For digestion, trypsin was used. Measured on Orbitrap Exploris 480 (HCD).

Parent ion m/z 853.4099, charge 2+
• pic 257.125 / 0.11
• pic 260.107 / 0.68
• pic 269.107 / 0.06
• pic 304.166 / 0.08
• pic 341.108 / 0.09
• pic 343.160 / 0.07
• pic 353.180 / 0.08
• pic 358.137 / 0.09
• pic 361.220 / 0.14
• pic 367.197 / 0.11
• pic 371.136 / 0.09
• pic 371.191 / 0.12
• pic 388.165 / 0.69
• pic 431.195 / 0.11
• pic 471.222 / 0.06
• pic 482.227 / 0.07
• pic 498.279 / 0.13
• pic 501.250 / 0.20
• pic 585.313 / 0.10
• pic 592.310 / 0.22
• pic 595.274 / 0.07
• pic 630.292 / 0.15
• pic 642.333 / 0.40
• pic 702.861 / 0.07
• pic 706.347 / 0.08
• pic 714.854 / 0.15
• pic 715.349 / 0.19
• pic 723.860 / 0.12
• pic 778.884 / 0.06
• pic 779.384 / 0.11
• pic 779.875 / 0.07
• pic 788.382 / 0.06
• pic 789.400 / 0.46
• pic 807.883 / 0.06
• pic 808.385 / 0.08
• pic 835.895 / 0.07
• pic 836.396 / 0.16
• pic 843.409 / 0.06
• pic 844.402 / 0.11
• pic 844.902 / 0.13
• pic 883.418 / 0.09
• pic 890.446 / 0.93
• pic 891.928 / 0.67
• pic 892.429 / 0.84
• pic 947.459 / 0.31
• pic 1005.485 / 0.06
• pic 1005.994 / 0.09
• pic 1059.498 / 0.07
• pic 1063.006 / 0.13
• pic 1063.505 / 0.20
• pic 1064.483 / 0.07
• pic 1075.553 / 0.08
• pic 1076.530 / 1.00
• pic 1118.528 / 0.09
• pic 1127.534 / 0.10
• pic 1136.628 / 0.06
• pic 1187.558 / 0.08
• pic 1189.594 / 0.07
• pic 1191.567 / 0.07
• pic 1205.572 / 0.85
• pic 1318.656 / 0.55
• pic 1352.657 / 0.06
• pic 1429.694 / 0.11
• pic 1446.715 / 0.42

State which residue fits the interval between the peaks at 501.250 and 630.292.
The two peaks differ by 129.042; this matches glutamate (E), residue mass 129.043.

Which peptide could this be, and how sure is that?
#1 MQQLEWTFGSHSVR (prob. 99%)

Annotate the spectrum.
  257.125 internal QQ
  260.107 b2+
  353.180 internal QLE-H2O
  361.220 y3+
  371.136 b3-NH3+
  371.191 internal QLE
  388.165 b3+
  498.279 y4+
  501.250 b4+
  585.313 y5+
  630.292 b5+
  642.333 y6+
  714.854 y12-H2O++
  715.349 y12-NH3++
  723.860 y12++
  778.884 y13-H2O++
  779.384 y13-NH3++
  789.400 y7+
  844.402 precursor-H2O++
  844.902 precursor-NH3++
  890.446 y8+
  1059.498 y9-NH3+
  1064.483 b8+
  1076.530 y9+
  1187.558 y10-H2O+
  1205.572 y10+
  1318.656 y11+
  1429.694 y12-NH3+
  1446.715 y12+

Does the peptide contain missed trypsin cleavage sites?
It has none.

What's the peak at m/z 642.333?
The peak at m/z 642.333 is assigned to y6+, which represents the last 6 residues (GSHSVR), charge 1+.

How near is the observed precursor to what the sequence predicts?
Error +0.6 ppm vs. calculated m/z 853.4094.